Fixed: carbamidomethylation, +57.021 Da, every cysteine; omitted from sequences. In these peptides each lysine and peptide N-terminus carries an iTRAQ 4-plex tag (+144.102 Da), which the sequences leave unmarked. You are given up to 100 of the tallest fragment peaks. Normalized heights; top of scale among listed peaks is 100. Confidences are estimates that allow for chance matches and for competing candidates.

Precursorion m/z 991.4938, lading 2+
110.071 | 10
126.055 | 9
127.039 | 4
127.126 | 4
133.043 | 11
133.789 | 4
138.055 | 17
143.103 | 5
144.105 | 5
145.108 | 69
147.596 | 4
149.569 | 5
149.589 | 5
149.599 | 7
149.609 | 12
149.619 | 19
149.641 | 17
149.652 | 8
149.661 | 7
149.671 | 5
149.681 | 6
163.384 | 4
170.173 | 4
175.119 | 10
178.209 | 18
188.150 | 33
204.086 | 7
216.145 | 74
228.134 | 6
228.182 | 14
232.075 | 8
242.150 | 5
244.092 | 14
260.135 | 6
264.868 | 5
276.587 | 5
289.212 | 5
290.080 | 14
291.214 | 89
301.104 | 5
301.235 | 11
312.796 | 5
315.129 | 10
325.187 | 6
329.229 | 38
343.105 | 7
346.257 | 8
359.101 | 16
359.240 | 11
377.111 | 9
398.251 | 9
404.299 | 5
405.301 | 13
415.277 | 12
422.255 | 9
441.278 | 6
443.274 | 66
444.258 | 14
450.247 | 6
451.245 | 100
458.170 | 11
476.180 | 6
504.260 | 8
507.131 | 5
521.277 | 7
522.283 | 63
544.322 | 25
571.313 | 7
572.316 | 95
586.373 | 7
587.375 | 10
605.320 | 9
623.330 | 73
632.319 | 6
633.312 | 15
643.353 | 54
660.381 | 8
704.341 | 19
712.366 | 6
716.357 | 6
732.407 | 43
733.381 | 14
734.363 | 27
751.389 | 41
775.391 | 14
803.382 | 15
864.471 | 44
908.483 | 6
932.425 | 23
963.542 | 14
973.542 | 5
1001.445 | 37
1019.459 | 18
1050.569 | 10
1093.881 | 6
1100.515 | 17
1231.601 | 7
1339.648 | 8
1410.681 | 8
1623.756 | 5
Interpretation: ALNEACESVIQTACK
Chance of being right: 99%
Mods: only the fixed ones
Calculated mass: 1980.9852 Da
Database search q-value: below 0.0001
Species: Mus musculus
Observed mass: 1980.973 Da
Order not fixed by the main ion series: none
Labelled peaks:
451.245 y2
572.316 b4
291.214 y1
216.145 b1
623.330 y4
145.108 intact tag
443.274 b3
522.283 y3
643.353 b5
864.471 y6
751.389 y5
329.229 b2
1001.445 b8-H2O
188.150 a1
734.363 y5-NH3
544.322 a4
932.425 b7
1019.459 b8
1100.515 b9-H2O
359.101 internal-CES-H2O
803.382 b6
290.080 internal-CE
244.092 internal-NE
775.391 a6
733.381 y5-H2O
963.542 y7
415.277 a3
301.235 a2
133.043 imm(C(cam))
315.129 internal-NEA
1050.569 y8
605.320 y4-H2O
377.111 internal-CES
1410.681 y11
232.075 internal-AC
1339.648 y10
1231.601 b10
228.134 internal-LN
476.180 internal-CESV
242.150 internal-IQ

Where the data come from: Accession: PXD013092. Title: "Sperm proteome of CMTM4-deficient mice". The sample derives from Mus musculus. Recorded for this sample: material: sperm; itraq mix: Cmtm4 knockout and wild type. Enzyme: trypsin. Data acquired on Q Exactive.